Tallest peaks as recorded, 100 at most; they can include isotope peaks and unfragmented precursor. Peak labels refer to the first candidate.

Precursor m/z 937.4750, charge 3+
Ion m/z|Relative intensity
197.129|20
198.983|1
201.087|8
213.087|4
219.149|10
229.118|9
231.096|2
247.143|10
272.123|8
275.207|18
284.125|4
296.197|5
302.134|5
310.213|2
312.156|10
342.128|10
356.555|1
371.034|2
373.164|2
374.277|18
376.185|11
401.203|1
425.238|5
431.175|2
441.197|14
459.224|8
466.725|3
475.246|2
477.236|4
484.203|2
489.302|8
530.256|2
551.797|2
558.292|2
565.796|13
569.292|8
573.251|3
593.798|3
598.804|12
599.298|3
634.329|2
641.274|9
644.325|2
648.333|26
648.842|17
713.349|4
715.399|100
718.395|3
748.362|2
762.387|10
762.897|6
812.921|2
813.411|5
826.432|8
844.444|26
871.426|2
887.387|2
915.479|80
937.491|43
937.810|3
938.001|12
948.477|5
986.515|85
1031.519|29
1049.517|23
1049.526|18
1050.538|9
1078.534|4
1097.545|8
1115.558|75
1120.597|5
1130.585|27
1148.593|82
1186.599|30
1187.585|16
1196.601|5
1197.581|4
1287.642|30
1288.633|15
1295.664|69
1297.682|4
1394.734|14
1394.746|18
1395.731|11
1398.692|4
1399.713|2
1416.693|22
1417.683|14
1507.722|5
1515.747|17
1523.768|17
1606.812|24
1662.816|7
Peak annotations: 275.207 [y2 +KK], 374.277 [y3 +V], 489.302 [y4 +D], 715.399 [y6 +PE], 844.444 [y7 +E], 915.479 [y8 +A], 986.515 [y9 +A], 1115.558 [y10 +E], 1186.599 [y11 +A], 593.798 [y11^2+], 1287.642 [y12 +T], 644.325 [y12^2+], 1416.693 [y13 +E], 1515.747 [y14 +V], 1662.816 [y15 +F], 197.129 [b2 +VP], 296.197 [b3 +V], 718.395 [b7], 948.477 [b9 +TE], 1049.526 [b10 +T], 1148.593 [b11 +V], 1295.664 [b12 +F], 648.333 [b12^2+], 1394.734 [b13 +V], 1523.768 [b14 +E], 762.387 [b14^2+], 812.921 [b15^2+ +T], 826.432 [y7-H2O], 1097.545 [y10-H2O], 1398.692 [y13-H2O], 1031.519 [b10-H2O], 1130.585 [b11-H2O], 565.796 [b11-H2O^2+], 1606.812 [b15-H2O], 1120.597 [a11], 201.087 [int. AE], 213.087 [int. TE-H2O], 219.149 [int. VF-CO], 229.118 [int. LD], 231.096 [int. TE], 247.143 [int. VF], 272.123 [int. AEA], 284.125 [int. ETA-H2O], 302.134 [int. ETA], 310.213 [int. PVL], 342.128 [int. PED], 376.185 [int. FVE], 401.203 [int. VETA], 425.238 [int. PVLD], 431.175 [int. ETAE], 441.197 [int. PEDV], 477.236 [int. ETVF], 569.292 [int. PEDVK], 1050.538 [b10 isotope], 1395.731 [b13 isotope]
Best match: VPVLDGHTETVFVETAEAAEPEDVKK - confident, 99%
Elemental formula: C124H196N30O44
Monoisotopic mass: 2809.4022 Da
Explained intensity: 79%
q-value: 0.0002
Source protein: aspartate-semialdehyde dehydrogenase (asd, A0A060HJF8)
Protein positions: 243-268
Observed mass: 2809.403 Da
Order not shown by the fragments: V1-P2, L4-H7, T8-E9, P21-E22

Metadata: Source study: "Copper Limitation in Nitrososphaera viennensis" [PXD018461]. Sampled organism(s): Nitrososphaera viennensis EN76. The study examines how the soil ammonia-oxidizing archaeon Nitrososphaera viennensis responds to copper limitation induced by the chelator TETA. Transcriptomics compared copper-limited and copper-replete cultures. Proteomics covered only two copper-limited cultures harvested on day 13, with no control proteomes. Conditions of this sample: strain: EN76; material: cells; treatment: copper limitation (TETA chelator); time: 13 days; extract: TRIzol protein extract. The peptides come from proteins digested with trypsin. Spectra from Q Exactive Plus. These are deconvoluted peaks, so an ion of higher charge, the precursor included, can appear at its 1+ m/z.